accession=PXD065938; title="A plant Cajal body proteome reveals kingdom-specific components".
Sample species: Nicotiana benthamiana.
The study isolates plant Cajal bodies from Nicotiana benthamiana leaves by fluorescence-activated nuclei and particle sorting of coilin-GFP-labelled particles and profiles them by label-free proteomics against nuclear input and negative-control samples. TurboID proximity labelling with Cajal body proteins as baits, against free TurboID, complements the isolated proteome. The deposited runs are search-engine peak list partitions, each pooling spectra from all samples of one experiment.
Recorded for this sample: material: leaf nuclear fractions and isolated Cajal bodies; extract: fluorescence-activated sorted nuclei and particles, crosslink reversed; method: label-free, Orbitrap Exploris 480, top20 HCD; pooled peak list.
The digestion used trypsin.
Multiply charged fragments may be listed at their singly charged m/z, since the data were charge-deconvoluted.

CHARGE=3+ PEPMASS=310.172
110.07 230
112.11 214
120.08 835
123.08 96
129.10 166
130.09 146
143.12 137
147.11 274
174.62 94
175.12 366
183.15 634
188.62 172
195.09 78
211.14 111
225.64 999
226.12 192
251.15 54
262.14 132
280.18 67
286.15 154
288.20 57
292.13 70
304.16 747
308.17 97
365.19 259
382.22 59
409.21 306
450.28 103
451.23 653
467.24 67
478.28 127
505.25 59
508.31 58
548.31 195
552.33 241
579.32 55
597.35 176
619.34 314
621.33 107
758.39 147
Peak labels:
175.12  y1
304.16  y2
451.23  y3
226.12  y3 2+
621.33  y5
758.39  y6
308.17  b3
365.19  b4
478.28  b5
286.15  y2-H2O
143.12  a2
280.18  a3
450.28  a5
195.09  internal-HG
251.15  internal-LH
110.07  H immonium
120.08  F immonium
Possible sequences:
1. GLHGIFER | 0.99
PTMs: none
Elemental formula: C42H65N13O11
Backbone bonds with an ion: 6 of 7
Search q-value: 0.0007
Residues the ladder does not order: G1-L2